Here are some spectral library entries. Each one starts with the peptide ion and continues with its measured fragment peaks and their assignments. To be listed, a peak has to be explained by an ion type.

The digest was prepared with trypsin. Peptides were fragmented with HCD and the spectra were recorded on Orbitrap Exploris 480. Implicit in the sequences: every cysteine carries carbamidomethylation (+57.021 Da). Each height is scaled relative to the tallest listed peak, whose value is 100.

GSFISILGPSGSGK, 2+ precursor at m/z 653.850
120.0801 100 F immonium
127.0859 3 GP-CO internal
129.1016 13 y1-H2O
130.0858 4 y1-NH3
147.1118 7 y1
155.0806 3 GP internal
173.1277 8 IS-CO internal
201.1224 9 IS internal
204.1332 6 y2
233.1635 13 FI-CO internal
235.1070 3 SF internal
261.1578 5 FI internal
274.1168 49 b3-H2O
291.1643 8 y3
292.1276 18 b3
330.1787 6 y4-H2O
348.1867 16 y4
377.2169 5 a4
386.1639 4 PSGSG internal
405.2115 5 b4
435.2192 4 y5
474.2304 11 b5-H2O
492.2404 5 b5
514.2609 5 y6-H2O
532.2701 33 y6
571.2793 10 y7-H2O
587.3130 5 b6-H2O
589.2906 95 y7
684.3644 5 y8-H2O
702.3741 53 y8
815.4594 17 y9
884.4790 4 y10-H2O
902.4896 50 y10
1015.5705 8 y11
ID confidence: 0.99